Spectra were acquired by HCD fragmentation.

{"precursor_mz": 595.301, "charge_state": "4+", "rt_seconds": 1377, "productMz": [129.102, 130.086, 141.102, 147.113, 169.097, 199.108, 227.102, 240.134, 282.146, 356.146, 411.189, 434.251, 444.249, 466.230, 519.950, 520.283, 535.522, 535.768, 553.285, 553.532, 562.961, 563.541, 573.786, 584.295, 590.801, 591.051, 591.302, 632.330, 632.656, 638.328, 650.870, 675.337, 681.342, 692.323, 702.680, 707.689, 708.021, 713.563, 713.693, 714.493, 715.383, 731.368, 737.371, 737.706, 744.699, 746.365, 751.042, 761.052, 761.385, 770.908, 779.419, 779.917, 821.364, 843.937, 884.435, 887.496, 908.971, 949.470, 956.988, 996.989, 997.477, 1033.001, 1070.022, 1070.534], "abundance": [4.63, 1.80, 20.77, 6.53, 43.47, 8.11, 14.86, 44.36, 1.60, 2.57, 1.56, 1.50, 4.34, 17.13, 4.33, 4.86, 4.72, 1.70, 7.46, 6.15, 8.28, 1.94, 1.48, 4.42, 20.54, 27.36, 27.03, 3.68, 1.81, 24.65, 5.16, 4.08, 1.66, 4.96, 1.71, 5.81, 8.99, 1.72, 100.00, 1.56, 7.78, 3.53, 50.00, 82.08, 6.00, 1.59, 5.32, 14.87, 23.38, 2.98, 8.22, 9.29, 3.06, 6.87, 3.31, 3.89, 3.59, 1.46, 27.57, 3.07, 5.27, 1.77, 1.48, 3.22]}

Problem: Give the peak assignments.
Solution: 147.11 y1 | 887.50 y8 | 444.25 y8++ | 650.87 y11++ | 434.25 y11+++ | 715.38 y12++ | 779.42 y13++ | 519.95 y13+++ | 843.94 y14++ | 562.96 y14+++ | 956.99 y16++ | 638.33 y16+++ | 681.34 y17+++ | 713.69 y18+++ | 535.52 y18++++ | 737.37 y19+++ | 761.05 y20+++ | 169.10 b2 | 240.13 b3 | 466.23 b5 | 692.32 b7 | 821.36 b8 | 746.37 b13++ | 744.70 b20+++ | 129.10 y1-H2O | 130.09 y1-NH3 | 770.91 y13-NH3++ | 141.10 a2 | 590.80 p-H2O++++ | 591.05 p-NH3++++ | 199.11 internal PE-CO | 227.10 internal PE | 356.15 internal EPE | 520.28 y13+++ isotope | 535.77 y18++++ isotope | 591.30 p-NH3++++ isotope | 737.71 y19+++ isotope | 761.39 y20+++ isotope | 779.92 y13++ isotope

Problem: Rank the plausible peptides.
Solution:
1) PAAPEPEEQEERKPSATQQKK (99%)